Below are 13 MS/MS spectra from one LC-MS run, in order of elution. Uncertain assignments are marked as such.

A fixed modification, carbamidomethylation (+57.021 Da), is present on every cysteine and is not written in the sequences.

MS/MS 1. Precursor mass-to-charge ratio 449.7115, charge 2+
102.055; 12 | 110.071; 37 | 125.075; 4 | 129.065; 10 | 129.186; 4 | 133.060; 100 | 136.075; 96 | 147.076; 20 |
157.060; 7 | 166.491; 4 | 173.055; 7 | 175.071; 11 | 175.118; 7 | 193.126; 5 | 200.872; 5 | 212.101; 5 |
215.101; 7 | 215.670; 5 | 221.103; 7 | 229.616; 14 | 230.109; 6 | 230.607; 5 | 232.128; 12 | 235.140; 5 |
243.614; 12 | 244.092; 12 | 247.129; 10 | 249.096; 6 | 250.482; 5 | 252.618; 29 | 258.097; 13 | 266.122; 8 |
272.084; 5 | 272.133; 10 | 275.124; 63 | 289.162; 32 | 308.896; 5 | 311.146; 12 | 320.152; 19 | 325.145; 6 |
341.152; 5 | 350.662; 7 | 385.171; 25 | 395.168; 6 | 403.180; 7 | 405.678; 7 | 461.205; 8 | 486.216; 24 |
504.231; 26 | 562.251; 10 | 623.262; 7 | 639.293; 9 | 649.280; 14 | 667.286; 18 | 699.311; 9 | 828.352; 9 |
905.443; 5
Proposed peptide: HHQTYVN
Certainty: probable
Also possible: none
Intensity explained: 60%
Source protein: Superoxide dismutase (DASC09_019920, A0AAV5QJ74)
Protein positions: 61-67
Interpreted peaks: 110.071 (imm(H)) | 133.060 (y1+) | 136.075 (imm(Y)) | 215.101 (y2-NH3+) | 232.128 (y2+) | 243.614 (b4-H2O++) | 247.129 (a2+) | 252.618 (b4++) | 266.122 (internal-HQ) | 275.124 (b2+) | 325.145 (b5-H2O++) | 385.171 (b3-H2O+) | 403.180 (b3+) | 486.216 (b4-H2O+) | 504.231 (b4+) | 639.293 (a5+) | 649.280 (b5-H2O+) | 667.286 (b5+)

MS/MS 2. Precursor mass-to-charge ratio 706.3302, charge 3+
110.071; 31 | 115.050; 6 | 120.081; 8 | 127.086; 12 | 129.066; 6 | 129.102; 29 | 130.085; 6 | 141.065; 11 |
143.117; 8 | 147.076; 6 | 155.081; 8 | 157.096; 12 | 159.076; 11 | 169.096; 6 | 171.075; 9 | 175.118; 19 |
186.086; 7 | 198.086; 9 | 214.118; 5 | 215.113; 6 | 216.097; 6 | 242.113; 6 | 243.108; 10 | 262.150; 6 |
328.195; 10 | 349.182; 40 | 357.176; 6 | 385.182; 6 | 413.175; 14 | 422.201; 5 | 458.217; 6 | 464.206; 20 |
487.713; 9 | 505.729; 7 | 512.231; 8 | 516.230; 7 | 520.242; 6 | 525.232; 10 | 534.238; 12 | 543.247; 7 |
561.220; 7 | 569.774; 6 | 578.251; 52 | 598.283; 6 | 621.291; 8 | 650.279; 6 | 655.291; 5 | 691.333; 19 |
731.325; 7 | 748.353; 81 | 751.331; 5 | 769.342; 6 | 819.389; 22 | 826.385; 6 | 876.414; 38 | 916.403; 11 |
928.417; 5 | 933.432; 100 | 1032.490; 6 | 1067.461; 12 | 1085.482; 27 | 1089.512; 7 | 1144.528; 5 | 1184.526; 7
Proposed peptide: HSAPSGAQAATRSFEDQ(deam)LSR
Certainty: uncertain
Also possible: none
Interpreted peaks: 110.071 (imm(H)) | 120.081 (imm(F)) | 175.118 (y1+) | 198.086 (internal-SGA-H2O) | 216.097 (internal-SGA) | 242.113 (internal-PSG) | 262.150 (y2+) | 569.774 (y9++) | 691.333 (y12++) | 731.325 (y6-NH3+) | 748.353 (y6+) | 819.389 (y15++) | 928.417 (b18++)

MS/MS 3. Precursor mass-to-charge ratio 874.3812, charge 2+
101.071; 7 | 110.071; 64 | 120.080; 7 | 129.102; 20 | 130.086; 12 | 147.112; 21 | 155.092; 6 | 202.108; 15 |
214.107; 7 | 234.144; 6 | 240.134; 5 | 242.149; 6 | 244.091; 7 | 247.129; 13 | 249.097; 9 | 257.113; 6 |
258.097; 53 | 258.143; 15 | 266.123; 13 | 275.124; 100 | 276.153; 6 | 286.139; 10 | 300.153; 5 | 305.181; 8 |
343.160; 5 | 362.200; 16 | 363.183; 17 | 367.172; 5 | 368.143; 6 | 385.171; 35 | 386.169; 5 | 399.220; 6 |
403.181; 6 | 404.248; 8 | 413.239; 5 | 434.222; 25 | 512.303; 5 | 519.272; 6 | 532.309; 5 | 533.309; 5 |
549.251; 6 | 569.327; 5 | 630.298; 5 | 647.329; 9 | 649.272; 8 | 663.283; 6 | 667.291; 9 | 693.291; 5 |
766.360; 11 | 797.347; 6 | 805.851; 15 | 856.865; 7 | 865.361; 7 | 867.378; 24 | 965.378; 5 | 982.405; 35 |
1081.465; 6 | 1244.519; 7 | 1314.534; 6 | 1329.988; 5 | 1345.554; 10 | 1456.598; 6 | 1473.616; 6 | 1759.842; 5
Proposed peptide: HHQTYVN(deam)GFNDASEK
Certainty: secure
Also possible: none
Intensity explained: 66%
Source protein: Superoxide dismutase (DASC09_019920, A0AAV5QJ74)
Protein positions: 61-75
Interpreted peaks: 101.071 (imm(Q)) | 110.071 (imm(H)) | 120.080 (imm(F)) | 129.102 (y1-H2O+) | 130.086 (y1-NH3+) | 147.112 (y1+) | 247.129 (a2+) | 257.113 (b2-H2O+) | 258.143 (y2-H2O+) | 266.123 (internal-HQ) | 275.124 (b2+) | 276.153 (y2+) | 363.183 (y3+) | 367.172 (internal-HQT) | 385.171 (b3-H2O+) | 403.181 (b3+) | 434.222 (y4+) | 549.251 (y5+) | 649.272 (b5-H2O+) | 663.283 (y6+) | 667.291 (b5+) | 693.291 (b12++) | 766.360 (b6+) | 797.347 (y14-NH3++) | 805.851 (y14++) | 867.378 (y8+) | 965.378 (y9-NH3+) | 982.405 (y9+) | 1081.465 (y10+) | 1244.519 (y11+) | 1314.534 (b11+) | 1456.598 (y13-NH3+)

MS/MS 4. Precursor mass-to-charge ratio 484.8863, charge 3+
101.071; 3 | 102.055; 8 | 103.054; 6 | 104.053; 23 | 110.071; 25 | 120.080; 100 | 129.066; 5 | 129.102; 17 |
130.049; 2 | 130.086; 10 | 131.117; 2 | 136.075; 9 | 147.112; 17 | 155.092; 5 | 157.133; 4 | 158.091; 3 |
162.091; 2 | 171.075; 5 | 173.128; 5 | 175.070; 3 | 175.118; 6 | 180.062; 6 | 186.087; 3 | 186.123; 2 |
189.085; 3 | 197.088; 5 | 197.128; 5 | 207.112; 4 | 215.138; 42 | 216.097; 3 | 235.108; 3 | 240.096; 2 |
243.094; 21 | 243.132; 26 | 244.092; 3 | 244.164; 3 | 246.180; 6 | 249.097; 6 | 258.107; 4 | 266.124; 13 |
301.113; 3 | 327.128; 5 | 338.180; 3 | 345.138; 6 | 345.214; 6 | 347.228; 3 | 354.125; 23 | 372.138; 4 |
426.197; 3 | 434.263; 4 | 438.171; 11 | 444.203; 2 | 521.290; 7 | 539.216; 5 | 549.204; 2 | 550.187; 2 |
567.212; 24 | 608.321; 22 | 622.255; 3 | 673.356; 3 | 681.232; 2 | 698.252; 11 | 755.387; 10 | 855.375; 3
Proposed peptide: unassigned

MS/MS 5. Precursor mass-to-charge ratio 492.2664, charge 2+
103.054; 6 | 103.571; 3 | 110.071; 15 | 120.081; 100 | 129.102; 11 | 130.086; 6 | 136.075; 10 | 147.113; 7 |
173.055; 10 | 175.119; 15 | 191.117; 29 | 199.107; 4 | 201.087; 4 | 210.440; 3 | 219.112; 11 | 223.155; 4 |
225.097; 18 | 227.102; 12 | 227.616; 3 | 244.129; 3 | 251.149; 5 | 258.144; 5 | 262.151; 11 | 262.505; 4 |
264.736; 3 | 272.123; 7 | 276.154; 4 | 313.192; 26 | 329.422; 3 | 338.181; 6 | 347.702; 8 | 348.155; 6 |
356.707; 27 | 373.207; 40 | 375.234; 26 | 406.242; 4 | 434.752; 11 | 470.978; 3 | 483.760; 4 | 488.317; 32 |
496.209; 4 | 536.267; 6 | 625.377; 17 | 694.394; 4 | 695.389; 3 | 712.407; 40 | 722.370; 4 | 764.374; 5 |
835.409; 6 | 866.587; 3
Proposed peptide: none found

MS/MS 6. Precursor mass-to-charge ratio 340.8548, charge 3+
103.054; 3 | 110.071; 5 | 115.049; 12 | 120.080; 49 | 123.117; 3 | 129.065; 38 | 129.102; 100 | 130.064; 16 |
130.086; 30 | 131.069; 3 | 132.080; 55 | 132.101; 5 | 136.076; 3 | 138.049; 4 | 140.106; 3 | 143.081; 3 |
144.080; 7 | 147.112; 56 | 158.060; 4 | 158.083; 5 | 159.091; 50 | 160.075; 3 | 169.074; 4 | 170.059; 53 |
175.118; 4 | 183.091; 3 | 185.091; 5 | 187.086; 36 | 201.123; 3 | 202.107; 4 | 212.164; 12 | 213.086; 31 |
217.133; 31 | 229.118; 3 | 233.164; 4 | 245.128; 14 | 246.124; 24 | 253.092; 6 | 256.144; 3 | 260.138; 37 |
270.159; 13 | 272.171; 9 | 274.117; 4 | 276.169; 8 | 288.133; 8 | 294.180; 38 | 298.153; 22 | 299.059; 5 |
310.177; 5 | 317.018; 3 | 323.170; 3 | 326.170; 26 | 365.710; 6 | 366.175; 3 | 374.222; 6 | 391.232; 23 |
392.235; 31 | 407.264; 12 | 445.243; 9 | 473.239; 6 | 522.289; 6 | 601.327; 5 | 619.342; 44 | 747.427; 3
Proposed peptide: SWKPDLFK
Certainty: secure
Also possible: none
Intensity explained: 46%
Source protein: 2,4-dienoyl-CoA reductase [(3E)-enoyl-CoA-producing] (DASC09_056860, A0AAV5QV94)
Protein positions: 12-19
Interpreted peaks: 120.080 (imm(F)) | 129.102 (y1-H2O+) | 130.086 (y1-NH3+) | 147.112 (y1+) | 159.091 (imm(W)) | 246.124 (a2+) | 274.117 (b2+) | 276.169 (y2-H2O+) | 294.180 (y2+) | 310.177 (y5++) | 326.170 (internal-PDL) | 365.710 (y6-NH3++) | 374.222 (y6++) | 407.264 (y3+) | 473.239 (internal-PDLF) | 522.289 (y4+) | 601.327 (y5-H2O+) | 619.342 (y5+)

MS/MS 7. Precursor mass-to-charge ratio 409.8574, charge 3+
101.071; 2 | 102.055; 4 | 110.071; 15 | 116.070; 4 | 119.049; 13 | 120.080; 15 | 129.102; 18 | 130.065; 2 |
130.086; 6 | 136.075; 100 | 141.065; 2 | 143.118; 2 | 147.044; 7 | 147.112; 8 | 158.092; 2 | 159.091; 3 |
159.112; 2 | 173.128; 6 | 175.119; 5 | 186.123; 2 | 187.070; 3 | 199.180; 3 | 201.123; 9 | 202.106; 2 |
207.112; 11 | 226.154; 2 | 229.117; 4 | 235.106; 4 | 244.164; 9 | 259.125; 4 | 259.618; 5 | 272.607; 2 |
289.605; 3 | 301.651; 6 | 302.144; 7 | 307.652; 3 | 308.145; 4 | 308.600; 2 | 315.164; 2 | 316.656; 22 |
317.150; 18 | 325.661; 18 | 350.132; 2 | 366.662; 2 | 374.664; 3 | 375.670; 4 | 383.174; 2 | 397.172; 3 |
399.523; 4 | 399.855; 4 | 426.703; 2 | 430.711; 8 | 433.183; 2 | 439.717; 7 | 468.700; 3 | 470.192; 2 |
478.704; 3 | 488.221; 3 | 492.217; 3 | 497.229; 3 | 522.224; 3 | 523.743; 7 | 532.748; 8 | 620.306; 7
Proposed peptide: YADLDPSALPK with a calcium ion in place of two protons (+37.947 Da) (unlocalised)
Certainty: probable
Also possible: none
Source protein: phosphoglycerate mutase (2,3-diphosphoglycerate-dependent) (DASC09_027150, A0AAV5QM16)
Protein positions: 139-149
Interpreted peaks: 129.102 (y1-H2O+) | 130.086 (y1-NH3+) | 136.075 (imm(Y)) | 147.112 (y1+) | 187.070 (internal-AD) | 201.123 (internal-DL-CO) | 207.112 (a2+) | 226.154 (y2-H2O+) | 229.117 (internal-DL) | 235.106 (b2+) | 244.164 (y2+) | 350.132 (b3+) | 374.664 (y7-NH3++) | 383.174 (y7++) | 430.711 (y8-H2O++) | 439.717 (y8++) | 488.221 (y9-H2O++) | 497.229 (y9++) | 523.743 (y10-H2O++) | 532.748 (y10++)

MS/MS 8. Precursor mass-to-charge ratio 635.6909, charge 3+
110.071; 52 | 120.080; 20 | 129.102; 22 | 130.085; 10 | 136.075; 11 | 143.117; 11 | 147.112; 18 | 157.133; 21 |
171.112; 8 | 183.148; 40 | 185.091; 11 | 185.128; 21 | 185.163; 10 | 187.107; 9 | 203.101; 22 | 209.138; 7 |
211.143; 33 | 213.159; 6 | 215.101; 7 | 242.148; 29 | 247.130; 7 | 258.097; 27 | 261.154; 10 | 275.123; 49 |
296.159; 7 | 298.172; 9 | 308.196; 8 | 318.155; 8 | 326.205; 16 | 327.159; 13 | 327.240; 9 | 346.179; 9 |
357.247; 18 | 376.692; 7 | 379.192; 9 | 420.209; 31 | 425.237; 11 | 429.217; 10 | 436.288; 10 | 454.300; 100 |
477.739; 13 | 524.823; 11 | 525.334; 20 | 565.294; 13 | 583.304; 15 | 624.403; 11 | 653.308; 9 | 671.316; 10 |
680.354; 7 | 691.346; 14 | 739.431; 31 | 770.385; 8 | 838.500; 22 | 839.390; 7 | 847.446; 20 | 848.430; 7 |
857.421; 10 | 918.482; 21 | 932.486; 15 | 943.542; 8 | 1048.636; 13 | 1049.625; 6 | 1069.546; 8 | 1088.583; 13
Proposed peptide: not identified

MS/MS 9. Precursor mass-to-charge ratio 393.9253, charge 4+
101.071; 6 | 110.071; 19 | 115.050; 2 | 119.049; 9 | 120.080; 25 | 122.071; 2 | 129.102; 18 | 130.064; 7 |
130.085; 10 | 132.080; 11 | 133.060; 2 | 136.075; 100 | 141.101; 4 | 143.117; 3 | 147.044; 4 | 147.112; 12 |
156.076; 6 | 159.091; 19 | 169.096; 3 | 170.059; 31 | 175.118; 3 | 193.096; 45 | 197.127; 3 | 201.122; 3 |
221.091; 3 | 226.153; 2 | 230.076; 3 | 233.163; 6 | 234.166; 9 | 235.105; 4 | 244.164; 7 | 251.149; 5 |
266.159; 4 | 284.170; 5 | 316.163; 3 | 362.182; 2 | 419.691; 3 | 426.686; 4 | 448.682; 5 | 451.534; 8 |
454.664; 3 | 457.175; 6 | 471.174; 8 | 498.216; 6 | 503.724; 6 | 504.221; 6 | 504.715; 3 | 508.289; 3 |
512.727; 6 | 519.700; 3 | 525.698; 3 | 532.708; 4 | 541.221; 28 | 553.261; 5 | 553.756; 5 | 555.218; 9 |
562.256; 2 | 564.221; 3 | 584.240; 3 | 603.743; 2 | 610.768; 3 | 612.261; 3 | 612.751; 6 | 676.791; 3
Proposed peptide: NGYRENSEGSSM(ox)PK with an M+1 precursor
Certainty: uncertain
Also possible: none
Interpreted peaks: 129.102 (y1-H2O+) | 130.085 (y1-NH3+) | 136.075 (imm(Y)) | 147.112 (y1+) | 226.153 (y2-H2O+) | 244.164 (y2+) | 419.691 (y8++) | 504.221 (b9++) | 532.708 (y10-NH3++) | 541.221 (y10++) | 610.768 (y11-NH3++)

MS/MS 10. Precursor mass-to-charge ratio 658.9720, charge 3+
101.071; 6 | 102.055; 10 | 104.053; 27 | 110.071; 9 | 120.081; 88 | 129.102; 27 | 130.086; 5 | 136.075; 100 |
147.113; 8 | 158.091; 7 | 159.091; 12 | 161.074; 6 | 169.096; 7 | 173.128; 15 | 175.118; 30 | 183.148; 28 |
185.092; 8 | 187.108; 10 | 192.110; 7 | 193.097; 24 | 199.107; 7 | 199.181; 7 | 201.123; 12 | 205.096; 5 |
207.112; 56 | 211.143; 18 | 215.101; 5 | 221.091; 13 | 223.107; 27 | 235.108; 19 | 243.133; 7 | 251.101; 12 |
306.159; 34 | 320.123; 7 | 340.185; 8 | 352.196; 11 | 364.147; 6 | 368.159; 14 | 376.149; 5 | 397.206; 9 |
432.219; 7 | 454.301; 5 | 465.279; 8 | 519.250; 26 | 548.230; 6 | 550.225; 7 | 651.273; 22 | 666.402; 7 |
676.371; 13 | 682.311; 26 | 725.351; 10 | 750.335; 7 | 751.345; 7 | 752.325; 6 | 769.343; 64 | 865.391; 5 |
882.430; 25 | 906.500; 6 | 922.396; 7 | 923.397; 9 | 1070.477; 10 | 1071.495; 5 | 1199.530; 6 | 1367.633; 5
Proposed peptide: AYETTPLEGMLSYSQQ(deam)R
Certainty: uncertain
Also possible: AYETTPLEGMLSYSQ(deam)QR - uncertain
These differ only in where the modification sits.
Source protein: Peptidase M24 domain-containing protein (DASC09_042280, A0AAV5QPR5)
Protein positions: 178-194
Interpreted peaks for the first candidate: 101.071 (imm(Q)) | 102.055 (imm(E)) | 104.053 (imm(M)) | 136.075 (imm(Y)) | 158.091 (y1-NH3+) | 173.128 (internal-LS-CO) | 175.118 (y1+) | 183.148 (internal-PL-CO) | 199.107 (internal-TP) | 201.123 (internal-LS) | 207.112 (a2+) | 211.143 (internal-PL) | 223.107 (internal-SY-CO) | 235.108 (b2+) | 243.133 (internal-LE) | 251.101 (internal-SY) | 340.185 (internal-PLE) | 364.147 (b3+) | 397.206 (internal-PLEG) | 432.219 (y3+) | 519.250 (y4+) | 548.230 (b5-H2O+) | 682.311 (y5+) | 752.325 (y6-NH3+) | 769.343 (y6+) | 865.391 (y7-NH3+) | 882.430 (y7+) | 1070.477 (y9+) | 1199.530 (y10+)

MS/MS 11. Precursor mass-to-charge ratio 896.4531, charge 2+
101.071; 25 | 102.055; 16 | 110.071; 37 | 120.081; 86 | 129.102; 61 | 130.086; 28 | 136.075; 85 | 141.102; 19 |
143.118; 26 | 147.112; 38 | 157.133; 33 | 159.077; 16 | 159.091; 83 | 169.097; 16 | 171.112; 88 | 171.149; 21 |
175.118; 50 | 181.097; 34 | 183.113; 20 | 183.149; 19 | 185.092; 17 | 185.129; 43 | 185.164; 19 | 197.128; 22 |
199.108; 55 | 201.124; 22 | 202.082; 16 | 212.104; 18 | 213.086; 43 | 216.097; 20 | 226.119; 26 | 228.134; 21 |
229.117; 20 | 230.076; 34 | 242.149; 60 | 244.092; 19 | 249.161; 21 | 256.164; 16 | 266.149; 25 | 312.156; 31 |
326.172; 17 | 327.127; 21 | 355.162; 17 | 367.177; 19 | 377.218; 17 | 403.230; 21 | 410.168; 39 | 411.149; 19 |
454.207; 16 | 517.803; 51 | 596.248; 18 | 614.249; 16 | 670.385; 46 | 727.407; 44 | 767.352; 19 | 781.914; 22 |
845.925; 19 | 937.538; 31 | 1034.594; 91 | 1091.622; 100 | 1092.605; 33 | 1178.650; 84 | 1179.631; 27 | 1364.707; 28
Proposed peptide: unassigned

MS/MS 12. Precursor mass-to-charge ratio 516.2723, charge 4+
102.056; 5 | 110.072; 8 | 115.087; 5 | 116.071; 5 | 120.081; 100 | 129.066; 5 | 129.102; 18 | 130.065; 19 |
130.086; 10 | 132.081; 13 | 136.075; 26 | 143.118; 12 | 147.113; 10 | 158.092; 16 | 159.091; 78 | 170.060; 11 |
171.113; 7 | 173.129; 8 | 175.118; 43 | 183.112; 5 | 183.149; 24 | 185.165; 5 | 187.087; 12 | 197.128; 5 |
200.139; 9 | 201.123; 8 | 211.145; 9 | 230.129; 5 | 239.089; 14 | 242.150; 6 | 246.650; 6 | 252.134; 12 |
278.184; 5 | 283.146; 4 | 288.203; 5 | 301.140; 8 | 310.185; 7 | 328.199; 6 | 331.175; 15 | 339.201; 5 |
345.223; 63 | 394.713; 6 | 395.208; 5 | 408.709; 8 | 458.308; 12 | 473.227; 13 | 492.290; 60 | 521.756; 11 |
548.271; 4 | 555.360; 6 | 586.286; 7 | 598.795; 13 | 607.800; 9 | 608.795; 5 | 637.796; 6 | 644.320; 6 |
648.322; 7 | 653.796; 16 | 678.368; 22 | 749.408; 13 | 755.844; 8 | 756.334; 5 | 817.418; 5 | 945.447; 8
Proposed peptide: AGIDAM(ox)SNNLAVEFGPLGIR with an M+1 precursor
Certainty: favoured
Also possible: none
Interpreted peaks: 102.056 (imm(E)) | 120.081 (imm(F)) | 129.066 (b2+) | 158.092 (y1-NH3+) | 175.118 (y1+) | 242.150 (b3+) | 278.184 (y5++) | 288.203 (y2+) | 328.199 (y3-NH3+) | 345.223 (y3+) | 458.308 (y4+) | 555.360 (y5+) | 817.418 (y15++)

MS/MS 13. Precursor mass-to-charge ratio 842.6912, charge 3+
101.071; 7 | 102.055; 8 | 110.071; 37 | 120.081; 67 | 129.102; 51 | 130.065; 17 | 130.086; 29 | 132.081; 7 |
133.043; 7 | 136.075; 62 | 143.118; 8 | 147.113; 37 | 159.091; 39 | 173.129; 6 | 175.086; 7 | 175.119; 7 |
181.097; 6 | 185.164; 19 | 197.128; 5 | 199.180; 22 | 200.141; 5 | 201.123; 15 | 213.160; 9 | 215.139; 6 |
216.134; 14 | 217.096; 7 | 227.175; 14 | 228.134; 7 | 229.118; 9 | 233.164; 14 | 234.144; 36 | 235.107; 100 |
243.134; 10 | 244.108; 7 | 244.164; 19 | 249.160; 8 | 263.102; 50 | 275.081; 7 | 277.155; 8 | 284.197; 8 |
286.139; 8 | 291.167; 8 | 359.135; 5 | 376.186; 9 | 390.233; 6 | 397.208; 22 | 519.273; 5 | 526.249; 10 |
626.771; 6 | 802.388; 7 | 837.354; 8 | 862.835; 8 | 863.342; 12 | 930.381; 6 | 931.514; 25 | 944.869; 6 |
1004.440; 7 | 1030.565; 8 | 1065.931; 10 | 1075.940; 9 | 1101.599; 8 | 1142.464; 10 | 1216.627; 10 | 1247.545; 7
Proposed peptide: no peptide assigned

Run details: Material from Saccharomycopsis capsularis was analysed. Conditions of this sample: strain: NRRL Y-17639; genotype: tRNA-Leu(CAG) deletion; material: cells; medium: YPD agar; time: 3 days vegetative growth. Digestion was done with trypsin. Mass spectrometer: Q Exactive. Fragmentation method: HCD.